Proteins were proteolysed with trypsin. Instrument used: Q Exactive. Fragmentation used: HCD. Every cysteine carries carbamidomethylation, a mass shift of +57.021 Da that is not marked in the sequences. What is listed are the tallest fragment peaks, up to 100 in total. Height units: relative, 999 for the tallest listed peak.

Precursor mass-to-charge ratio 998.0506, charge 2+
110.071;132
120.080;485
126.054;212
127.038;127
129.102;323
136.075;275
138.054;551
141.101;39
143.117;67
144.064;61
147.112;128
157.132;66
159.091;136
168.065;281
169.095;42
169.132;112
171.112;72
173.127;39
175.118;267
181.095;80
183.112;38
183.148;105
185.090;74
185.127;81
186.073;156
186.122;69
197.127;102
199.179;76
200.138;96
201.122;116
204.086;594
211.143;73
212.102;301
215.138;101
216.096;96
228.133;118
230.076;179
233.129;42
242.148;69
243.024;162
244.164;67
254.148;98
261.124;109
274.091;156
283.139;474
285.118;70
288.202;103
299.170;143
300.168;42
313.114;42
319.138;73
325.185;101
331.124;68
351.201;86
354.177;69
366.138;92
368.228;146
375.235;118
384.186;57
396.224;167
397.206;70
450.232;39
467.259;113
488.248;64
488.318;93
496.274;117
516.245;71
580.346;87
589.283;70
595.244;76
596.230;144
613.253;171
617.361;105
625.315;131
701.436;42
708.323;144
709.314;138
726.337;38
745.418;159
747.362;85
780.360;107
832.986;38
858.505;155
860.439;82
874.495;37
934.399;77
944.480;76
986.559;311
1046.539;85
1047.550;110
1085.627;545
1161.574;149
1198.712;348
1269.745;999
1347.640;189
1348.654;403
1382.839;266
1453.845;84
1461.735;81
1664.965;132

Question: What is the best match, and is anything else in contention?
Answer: {"DNTPNAIAIVQLQELSLR": 0.99}

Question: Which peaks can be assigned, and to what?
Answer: 175.118 y(1), 230.076 b(2), 283.139 internal-PNA, 288.202 y(2), 299.170 internal-NAI, 313.114 b(3)-H2O, 331.124 b(3), 375.235 y(3), 384.186 internal-TPNA, 396.224 internal-PNAI, 467.259 internal-PNAIA, 488.318 y(4), 580.346 internal-PNAIAI, 595.244 b(6)-H2O, 596.230 b(6)-NH3, 613.253 b(6), 617.361 y(5), 708.323 b(7)-H2O, 709.314 b(7)-NH3, 726.337 b(7), 745.418 y(6), 832.986 y(15)++, 858.505 y(7), 874.495 y(16)-H2O++, 986.559 y(8), 1085.627 y(9), 1198.712 y(10), 1269.745 y(11), 1382.839 y(12), 1664.965 y(15)
Further peaks fit a co-eluting peptide: LTGFNIWDSVLSNEEIR (2+, m/z 997.00): 215.138 b(2), 747.362 y(6), 860.439 y(7), 1046.539 y(9), 1161.574 y(10)